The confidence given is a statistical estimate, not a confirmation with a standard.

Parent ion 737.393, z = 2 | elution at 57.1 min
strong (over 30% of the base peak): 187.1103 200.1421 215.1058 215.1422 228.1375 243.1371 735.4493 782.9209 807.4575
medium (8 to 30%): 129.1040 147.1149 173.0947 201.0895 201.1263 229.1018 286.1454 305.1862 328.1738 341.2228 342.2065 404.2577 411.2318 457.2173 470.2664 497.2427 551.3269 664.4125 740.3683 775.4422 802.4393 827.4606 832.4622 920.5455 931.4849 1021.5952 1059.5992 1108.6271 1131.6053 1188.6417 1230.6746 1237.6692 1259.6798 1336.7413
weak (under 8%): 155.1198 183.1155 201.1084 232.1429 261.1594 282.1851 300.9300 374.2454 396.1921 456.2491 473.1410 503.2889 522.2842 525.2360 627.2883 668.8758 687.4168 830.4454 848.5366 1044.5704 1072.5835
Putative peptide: DVAEN(-nh3)GGIALFVGTK
Reliability: likely, 70%
Measured neutral mass: 1472.771 Da
Fragment ions: {"y1": 147.1149, "y3": 305.1862, "y4": 404.2577, "y5": 551.3269, "y6": 664.4125, "y7": 735.4493, "y8": 848.5366, "y11": 1059.5992, "y12": 1188.6417, "y13": 1259.6798, "b2": 215.1058, "b3": 286.1454, "y1-18": 129.1040, "a2": 187.1103, "internal GGI": 228.1375}

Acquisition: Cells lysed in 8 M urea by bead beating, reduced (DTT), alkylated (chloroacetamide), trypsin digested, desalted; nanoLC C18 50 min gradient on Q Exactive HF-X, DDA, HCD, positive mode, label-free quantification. Recorded for this sample: material: bacterial cells; medium: meat simulation medium; time: exponential growth phase. Enzyme: trypsin. MS instrument: Q Exactive HF-X | fragmentation: HCD.